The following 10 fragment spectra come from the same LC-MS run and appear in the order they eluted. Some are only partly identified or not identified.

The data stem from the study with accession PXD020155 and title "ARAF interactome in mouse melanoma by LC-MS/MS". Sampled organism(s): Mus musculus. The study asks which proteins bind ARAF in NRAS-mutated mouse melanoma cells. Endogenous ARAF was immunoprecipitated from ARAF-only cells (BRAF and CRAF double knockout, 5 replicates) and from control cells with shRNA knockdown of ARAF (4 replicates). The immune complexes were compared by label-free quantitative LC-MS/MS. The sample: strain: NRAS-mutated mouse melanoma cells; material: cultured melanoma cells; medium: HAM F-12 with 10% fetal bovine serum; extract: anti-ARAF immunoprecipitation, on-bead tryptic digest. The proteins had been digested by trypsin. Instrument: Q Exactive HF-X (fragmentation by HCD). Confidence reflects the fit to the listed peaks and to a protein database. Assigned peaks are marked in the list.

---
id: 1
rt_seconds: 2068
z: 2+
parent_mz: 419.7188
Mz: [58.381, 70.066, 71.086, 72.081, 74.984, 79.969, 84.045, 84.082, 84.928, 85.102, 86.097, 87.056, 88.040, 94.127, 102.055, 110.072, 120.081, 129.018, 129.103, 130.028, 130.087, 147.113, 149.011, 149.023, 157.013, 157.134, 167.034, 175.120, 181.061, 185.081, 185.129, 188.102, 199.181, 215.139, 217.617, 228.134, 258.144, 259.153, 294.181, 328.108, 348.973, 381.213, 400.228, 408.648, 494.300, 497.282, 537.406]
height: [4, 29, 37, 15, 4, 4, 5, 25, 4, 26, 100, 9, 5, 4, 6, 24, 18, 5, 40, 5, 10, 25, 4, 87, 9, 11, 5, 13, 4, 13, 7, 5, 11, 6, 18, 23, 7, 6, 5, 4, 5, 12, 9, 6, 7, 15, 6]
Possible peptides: unidentified
Precursor neutral mass: 837.423 Da

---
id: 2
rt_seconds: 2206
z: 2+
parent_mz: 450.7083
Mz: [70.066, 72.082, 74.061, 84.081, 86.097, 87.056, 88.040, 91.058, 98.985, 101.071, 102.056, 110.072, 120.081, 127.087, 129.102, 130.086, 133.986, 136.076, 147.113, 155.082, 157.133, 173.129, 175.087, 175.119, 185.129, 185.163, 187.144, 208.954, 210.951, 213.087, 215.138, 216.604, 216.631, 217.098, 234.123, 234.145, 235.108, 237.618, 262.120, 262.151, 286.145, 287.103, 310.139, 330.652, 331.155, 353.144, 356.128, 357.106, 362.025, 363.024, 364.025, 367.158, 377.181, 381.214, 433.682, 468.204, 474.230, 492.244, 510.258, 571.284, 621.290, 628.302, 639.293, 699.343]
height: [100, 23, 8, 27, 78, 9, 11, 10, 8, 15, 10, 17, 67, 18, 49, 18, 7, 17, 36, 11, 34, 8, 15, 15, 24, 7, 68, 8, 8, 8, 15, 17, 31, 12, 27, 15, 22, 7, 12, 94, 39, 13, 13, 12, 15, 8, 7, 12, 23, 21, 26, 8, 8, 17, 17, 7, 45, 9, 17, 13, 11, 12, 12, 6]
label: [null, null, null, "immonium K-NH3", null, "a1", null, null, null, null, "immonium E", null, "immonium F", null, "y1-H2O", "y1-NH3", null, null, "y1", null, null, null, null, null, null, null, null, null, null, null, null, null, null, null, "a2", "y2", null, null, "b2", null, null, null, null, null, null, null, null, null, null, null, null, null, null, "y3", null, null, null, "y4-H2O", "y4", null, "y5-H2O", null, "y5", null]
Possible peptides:
#1 NFEEFSK: 85%
#2 other: 15%
Precursor mass error: -0.5 ppm
Precursor neutral mass: 899.402 Da
Residues whose order the peaks leave open: N1-F2
Probable second peptide in the scan: IAPPDGTAGPPDSR (3+, m/z 450.89): 175.119 y1 | 185.129 b2 | 262.151 y2 | 377.181 y3 | 474.230 y4 | 571.284 y5 | 628.302 y6 | 699.343 y7

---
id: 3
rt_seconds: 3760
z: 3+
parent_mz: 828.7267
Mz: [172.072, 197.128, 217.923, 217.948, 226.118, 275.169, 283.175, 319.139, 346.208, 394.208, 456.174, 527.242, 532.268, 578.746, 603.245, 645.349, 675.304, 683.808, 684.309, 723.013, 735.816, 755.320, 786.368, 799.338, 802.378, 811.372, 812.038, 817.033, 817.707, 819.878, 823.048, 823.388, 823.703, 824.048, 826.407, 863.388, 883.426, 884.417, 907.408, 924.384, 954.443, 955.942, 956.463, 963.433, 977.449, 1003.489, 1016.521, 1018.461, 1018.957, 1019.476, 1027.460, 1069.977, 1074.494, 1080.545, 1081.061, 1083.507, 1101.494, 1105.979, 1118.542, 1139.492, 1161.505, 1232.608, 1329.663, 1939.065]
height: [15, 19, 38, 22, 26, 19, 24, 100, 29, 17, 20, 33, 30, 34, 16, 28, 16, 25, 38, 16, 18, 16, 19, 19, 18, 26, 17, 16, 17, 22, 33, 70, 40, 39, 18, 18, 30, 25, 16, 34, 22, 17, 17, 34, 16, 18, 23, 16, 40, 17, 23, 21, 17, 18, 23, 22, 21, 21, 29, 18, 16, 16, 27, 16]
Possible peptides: unassigned
Precursor neutral mass: 2483.158 Da

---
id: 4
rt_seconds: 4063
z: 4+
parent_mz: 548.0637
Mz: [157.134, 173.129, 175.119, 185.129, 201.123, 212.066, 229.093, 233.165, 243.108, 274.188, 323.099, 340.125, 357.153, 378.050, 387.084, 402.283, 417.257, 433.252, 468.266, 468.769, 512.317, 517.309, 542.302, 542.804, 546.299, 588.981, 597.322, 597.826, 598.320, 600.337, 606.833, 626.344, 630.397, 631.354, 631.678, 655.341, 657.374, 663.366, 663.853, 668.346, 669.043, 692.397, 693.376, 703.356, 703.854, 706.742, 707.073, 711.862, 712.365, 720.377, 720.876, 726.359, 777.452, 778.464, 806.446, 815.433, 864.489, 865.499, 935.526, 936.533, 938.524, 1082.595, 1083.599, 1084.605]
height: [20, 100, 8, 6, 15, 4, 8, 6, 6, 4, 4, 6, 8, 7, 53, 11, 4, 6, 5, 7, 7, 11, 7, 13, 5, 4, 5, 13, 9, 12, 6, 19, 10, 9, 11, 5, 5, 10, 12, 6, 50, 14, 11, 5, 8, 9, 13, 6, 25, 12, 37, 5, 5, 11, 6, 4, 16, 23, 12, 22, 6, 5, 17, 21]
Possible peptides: unidentified
Precursor neutral mass: 2188.226 Da
Several fragments fit a peptide of similar m/z: SLNNQFASFIDKVR (3+, m/z 546.96): 175.119 y1 | 201.123 b2 | 274.188 y2 | 402.283 y3 | 517.309 y4 | 630.397 y5 | 864.489 y7 | 935.526 y8 | 1082.595 y9

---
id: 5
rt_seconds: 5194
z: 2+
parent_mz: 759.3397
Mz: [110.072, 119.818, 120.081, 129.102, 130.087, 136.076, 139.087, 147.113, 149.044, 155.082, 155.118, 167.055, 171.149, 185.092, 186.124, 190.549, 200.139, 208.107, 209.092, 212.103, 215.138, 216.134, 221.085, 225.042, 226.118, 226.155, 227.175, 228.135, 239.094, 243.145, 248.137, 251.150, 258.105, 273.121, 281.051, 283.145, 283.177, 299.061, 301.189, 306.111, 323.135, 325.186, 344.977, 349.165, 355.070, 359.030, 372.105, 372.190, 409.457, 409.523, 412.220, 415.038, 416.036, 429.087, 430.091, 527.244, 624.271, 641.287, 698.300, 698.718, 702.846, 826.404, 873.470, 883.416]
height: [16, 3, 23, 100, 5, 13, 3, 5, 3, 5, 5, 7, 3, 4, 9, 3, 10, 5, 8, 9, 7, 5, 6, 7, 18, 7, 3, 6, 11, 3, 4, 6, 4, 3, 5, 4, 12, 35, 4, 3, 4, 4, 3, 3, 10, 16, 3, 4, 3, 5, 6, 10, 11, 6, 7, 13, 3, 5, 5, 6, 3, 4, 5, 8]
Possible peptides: unidentified
Precursor neutral mass: 1516.665 Da

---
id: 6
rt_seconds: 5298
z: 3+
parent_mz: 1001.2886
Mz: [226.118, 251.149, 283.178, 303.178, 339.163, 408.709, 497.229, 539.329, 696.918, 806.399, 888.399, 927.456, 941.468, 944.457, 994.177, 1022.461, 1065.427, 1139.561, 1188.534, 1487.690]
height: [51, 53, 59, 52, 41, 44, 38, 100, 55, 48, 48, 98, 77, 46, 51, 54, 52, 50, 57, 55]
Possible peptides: unidentified
Precursor neutral mass: 3000.844 Da

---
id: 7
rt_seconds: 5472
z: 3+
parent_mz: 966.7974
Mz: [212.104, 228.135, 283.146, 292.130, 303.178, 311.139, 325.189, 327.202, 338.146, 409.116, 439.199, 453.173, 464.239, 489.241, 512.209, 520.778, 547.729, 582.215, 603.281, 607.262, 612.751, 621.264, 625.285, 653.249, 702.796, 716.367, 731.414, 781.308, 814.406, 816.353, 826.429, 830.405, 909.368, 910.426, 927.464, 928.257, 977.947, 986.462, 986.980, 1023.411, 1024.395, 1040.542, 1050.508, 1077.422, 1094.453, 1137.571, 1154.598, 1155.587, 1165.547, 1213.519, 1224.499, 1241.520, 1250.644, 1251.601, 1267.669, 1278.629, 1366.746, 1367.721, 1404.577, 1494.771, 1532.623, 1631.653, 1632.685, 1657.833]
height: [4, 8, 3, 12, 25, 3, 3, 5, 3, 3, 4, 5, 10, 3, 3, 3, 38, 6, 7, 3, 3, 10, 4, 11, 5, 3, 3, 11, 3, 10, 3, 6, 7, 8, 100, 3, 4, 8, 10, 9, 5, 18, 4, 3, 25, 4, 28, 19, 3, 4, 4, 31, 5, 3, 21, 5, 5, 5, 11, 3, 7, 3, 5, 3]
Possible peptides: not identified
Precursor neutral mass: 2897.370 Da

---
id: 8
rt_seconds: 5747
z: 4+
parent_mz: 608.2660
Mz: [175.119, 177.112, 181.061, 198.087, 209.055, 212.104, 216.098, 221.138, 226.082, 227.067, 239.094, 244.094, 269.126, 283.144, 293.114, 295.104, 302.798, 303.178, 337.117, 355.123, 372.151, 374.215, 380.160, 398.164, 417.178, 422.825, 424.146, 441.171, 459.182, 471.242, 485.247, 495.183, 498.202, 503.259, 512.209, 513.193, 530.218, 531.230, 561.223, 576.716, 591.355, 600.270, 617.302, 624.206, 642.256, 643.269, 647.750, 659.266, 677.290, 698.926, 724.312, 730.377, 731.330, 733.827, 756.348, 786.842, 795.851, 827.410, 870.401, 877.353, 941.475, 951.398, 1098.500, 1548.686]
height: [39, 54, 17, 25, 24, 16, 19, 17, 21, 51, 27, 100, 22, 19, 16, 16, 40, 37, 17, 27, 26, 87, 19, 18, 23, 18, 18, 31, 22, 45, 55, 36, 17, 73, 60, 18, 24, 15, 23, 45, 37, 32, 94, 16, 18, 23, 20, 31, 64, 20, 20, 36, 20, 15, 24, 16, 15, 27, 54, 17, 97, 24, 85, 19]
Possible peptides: unknown
Precursor neutral mass: 2429.035 Da

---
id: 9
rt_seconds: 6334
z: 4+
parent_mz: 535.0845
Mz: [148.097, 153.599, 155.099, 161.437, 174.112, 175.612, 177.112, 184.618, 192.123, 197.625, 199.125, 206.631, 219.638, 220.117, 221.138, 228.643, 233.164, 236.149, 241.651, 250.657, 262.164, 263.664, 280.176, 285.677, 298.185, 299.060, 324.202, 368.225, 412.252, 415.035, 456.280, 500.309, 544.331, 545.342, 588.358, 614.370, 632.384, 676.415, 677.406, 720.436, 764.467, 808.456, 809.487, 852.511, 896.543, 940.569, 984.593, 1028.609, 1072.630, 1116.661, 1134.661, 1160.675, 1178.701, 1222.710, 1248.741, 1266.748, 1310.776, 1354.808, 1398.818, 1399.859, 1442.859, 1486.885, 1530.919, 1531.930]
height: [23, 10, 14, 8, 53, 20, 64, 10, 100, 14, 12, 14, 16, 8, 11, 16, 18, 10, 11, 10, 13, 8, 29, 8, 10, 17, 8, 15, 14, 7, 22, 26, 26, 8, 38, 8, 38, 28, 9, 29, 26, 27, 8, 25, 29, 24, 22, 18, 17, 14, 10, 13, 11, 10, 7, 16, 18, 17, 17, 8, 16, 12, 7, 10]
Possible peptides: unidentified
Precursor neutral mass: 2136.309 Da

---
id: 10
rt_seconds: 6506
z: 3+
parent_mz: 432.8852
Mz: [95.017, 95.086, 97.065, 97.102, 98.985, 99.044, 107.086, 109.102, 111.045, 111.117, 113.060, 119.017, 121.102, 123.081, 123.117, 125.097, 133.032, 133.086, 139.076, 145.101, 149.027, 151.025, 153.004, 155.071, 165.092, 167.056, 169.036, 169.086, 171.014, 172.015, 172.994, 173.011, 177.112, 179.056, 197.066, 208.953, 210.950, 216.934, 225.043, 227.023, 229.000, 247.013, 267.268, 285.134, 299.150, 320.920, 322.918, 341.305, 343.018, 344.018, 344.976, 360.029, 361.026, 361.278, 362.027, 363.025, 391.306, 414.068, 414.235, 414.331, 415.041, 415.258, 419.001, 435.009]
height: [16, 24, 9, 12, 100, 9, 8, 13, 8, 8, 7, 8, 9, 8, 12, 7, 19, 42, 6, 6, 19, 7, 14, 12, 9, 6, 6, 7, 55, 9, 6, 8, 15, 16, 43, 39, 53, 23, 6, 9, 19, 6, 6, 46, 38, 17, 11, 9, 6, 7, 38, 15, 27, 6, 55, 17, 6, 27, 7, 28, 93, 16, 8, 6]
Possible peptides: no confident match
Precursor neutral mass: 1295.634 Da